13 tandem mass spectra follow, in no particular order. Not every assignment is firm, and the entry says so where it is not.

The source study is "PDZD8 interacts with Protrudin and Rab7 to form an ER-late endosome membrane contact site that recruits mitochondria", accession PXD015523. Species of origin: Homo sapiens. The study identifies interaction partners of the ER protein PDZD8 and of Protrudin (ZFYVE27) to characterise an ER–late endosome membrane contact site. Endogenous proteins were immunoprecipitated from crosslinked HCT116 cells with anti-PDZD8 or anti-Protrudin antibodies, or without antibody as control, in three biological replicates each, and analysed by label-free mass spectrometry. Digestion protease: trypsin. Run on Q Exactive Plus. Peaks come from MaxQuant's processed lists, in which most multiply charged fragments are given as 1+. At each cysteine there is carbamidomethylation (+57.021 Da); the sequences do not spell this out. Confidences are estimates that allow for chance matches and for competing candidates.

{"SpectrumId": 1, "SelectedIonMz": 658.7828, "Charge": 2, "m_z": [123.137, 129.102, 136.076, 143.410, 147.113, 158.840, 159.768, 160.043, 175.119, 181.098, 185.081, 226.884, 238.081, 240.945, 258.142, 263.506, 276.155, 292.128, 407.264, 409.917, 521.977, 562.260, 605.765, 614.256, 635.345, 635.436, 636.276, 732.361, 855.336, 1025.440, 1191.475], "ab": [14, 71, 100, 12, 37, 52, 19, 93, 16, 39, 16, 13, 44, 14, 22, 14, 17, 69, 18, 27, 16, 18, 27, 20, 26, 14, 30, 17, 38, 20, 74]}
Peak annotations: -
Call: none found

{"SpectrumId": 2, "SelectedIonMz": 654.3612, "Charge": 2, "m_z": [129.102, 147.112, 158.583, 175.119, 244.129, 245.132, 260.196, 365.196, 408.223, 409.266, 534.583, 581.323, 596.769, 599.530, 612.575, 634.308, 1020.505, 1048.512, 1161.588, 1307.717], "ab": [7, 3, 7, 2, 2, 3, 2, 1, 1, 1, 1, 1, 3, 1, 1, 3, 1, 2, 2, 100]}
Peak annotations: -
Call: no peptide assigned

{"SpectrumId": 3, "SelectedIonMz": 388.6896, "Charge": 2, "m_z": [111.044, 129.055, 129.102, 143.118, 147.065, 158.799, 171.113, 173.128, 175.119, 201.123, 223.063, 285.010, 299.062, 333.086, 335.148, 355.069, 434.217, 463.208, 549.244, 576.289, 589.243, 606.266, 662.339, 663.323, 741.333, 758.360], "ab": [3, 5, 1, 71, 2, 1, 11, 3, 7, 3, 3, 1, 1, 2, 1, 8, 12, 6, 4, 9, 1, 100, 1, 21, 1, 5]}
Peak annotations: y1 +R at 175.119 | y3 +CV at 434.217 | y4 +D at 549.244 | y5 +G at 606.266 | b2 +GI at 171.113 | y5-NH3 at 589.243 | a2 at 143.118 | internal GDC at 333.086
Call: GIGDCVR [70%]

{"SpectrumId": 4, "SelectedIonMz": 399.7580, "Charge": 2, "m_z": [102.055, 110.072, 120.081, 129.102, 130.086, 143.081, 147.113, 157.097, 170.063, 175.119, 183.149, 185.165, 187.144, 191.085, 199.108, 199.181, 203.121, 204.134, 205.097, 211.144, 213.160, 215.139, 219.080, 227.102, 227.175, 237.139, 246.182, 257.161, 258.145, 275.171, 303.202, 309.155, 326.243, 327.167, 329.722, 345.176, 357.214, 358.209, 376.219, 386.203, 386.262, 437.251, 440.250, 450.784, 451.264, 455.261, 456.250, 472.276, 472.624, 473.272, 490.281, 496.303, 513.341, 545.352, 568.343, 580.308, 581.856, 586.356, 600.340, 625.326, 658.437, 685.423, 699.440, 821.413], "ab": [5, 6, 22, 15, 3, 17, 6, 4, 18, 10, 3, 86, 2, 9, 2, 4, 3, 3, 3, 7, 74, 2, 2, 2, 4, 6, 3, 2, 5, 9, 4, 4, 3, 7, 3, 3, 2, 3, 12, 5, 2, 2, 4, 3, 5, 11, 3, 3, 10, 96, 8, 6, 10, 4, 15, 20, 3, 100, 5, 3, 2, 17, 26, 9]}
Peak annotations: y1 +K at 147.113 | y2 +Q at 275.171 | y3 +T at 376.219 | y4 +P at 473.272 | y4^2+ at 237.139 | y5 +L at 586.356 | y6 +L at 699.440 | b2 +VL at 213.160 | b3 +L at 326.243 | y1-H2O at 129.102 | y1-NH3 at 130.086 | y2-H2O at 257.161 | y2-NH3 at 258.145 | y3-H2O at 358.209 | y4-H2O at 455.261 | y5-H2O at 568.343 | a2 at 185.165 | internal LP-CO at 183.149 | internal PT at 199.108 | internal LL-CO at 199.181 | internal LP at 211.144 | internal LL at 227.175 | internal PTQ-H2O at 309.155 | internal PTQ at 327.167 | internal LPTQ at 440.250
Call: VLLPTQK [95%]

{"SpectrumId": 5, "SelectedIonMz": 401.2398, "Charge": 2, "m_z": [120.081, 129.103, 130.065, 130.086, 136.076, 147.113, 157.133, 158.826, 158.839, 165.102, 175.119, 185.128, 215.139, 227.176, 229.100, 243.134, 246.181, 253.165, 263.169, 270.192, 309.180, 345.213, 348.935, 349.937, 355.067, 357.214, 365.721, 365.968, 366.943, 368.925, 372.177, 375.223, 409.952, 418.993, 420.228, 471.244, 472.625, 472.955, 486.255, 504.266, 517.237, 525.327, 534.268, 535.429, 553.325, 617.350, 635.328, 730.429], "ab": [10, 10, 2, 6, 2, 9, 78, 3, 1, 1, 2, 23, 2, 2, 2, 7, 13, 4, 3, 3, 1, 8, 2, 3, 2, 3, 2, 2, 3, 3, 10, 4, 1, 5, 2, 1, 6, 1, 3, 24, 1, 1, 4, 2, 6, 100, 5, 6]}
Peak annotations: y1 +K at 147.113 | y2 +V at 246.181 | y3 +E at 375.223 | y4 +E at 504.266 | y5 +L at 617.350 | y5^2+ at 309.180 | y6 +L at 730.429 | y6^2+ at 365.721 | b2 +AL at 185.128 | y1-H2O at 129.103 | y1-NH3 at 130.086 | y3-H2O at 357.214 | y4-H2O at 486.255 | a2 at 157.133 | internal LE-CO at 215.139 | internal LL at 227.176 | internal LE at 243.134 | internal LEE at 372.177 | internal LEEV at 471.244
Call: ALLEEVK [95%]

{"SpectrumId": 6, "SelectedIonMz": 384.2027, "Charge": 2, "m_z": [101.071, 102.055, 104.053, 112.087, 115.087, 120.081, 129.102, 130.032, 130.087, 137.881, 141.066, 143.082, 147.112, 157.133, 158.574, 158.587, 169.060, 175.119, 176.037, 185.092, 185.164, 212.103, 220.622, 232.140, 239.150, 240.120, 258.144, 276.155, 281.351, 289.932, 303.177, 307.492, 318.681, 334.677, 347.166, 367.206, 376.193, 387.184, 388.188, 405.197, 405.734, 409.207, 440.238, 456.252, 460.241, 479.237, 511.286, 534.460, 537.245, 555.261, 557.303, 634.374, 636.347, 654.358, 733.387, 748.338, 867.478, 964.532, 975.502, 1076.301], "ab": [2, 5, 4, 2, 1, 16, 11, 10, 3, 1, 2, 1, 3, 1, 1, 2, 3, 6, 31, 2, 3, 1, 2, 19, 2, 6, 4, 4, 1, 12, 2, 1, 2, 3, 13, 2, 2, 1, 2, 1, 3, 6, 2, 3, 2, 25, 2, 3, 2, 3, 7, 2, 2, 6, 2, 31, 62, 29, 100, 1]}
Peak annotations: -
Call: unknown

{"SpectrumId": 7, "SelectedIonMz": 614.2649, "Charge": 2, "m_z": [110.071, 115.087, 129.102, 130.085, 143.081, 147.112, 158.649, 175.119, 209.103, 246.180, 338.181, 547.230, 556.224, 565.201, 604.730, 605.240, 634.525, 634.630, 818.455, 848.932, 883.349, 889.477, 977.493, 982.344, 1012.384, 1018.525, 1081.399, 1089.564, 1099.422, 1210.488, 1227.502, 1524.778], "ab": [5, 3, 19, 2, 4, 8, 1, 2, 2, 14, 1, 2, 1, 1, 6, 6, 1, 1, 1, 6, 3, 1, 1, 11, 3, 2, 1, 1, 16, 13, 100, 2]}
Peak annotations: -
Call: no peptide assigned

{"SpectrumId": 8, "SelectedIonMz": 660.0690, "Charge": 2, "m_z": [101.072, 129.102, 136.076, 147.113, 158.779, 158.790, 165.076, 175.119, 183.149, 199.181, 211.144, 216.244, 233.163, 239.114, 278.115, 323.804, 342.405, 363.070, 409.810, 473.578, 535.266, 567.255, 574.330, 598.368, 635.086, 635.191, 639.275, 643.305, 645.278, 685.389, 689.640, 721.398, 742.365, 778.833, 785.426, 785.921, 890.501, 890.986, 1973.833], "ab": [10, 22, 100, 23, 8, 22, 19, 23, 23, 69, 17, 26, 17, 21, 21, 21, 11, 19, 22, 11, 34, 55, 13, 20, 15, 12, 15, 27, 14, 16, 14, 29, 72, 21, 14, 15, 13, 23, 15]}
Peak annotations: -
Call: no reliable match

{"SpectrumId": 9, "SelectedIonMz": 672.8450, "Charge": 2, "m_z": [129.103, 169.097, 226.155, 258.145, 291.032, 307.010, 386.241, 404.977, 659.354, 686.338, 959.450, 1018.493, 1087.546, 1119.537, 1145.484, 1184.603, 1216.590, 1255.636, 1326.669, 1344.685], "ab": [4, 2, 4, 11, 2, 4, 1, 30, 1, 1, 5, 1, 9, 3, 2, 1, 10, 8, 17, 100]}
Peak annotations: -
Call: no reliable match

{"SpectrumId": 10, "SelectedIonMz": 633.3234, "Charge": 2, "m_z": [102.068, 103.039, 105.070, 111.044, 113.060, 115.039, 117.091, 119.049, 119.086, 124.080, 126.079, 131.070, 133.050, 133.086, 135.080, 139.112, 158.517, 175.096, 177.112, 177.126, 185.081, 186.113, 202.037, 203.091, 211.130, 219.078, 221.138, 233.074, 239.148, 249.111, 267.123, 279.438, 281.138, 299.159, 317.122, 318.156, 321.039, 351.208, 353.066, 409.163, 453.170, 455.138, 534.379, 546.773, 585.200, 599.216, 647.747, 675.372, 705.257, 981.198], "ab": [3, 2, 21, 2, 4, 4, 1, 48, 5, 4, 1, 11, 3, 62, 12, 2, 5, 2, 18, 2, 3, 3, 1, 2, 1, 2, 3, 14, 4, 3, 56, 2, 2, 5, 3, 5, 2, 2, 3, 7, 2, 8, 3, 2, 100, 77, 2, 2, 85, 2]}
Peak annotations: -
Call: no reliable match

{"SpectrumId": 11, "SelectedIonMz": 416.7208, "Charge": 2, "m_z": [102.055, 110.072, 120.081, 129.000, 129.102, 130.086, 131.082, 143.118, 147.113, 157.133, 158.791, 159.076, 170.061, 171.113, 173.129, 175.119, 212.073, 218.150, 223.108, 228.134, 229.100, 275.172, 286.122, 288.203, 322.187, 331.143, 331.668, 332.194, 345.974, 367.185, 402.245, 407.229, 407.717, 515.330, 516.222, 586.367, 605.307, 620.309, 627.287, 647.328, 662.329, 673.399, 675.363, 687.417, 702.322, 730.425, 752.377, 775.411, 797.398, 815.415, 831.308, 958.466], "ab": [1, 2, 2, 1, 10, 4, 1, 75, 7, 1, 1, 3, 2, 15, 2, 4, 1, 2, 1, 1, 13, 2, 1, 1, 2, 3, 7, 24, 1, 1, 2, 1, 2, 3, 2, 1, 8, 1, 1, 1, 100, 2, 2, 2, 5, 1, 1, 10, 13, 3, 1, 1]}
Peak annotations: -
Call: no peptide assigned

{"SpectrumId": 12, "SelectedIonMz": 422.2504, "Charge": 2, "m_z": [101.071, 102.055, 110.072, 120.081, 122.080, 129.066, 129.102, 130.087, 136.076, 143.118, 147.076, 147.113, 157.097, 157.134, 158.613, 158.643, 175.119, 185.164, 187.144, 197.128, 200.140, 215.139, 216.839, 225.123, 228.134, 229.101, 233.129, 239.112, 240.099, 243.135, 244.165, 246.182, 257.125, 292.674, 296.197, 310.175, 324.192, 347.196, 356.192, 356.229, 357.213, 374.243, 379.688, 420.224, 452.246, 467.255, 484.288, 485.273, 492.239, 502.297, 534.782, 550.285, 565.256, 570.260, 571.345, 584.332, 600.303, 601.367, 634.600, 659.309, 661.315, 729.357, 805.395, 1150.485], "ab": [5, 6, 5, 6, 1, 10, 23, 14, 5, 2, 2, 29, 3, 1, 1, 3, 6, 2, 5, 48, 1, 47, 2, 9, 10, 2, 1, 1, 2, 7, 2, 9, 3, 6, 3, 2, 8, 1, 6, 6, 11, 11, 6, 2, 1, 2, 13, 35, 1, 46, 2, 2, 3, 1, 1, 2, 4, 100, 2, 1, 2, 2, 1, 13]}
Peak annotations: y1 +K at 147.113 | y2 +V at 246.182 | y3 +Q at 374.243 | y4 +Q at 502.297 | y5 +V at 601.367 | b2 +EI at 243.135 | y1-H2O at 129.102 | y1-NH3 at 130.087 | y3-H2O at 356.229 | y3-NH3 at 357.213 | y4-H2O at 484.288 | y4-NH3 at 485.273 | y5-NH3^2+ at 292.674 | b2-H2O at 225.123 | b3-H2O at 324.192 | b4-H2O at 452.246 | a1 at 102.055 | a2 at 215.139 | internal VQ-CO at 200.140 | internal VQ at 228.134 | internal QQ at 257.125 | internal VQQ at 356.192 | immonium Q at 101.071
Call: EIVQQVK [90%]

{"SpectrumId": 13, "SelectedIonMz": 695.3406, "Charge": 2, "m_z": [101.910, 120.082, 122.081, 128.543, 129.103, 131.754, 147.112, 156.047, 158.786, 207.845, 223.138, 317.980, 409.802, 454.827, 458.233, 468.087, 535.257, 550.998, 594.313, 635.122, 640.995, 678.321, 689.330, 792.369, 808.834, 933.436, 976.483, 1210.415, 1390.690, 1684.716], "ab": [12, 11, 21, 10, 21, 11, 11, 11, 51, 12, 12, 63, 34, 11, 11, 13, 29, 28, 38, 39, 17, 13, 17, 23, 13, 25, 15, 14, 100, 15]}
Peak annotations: -
Call: unidentified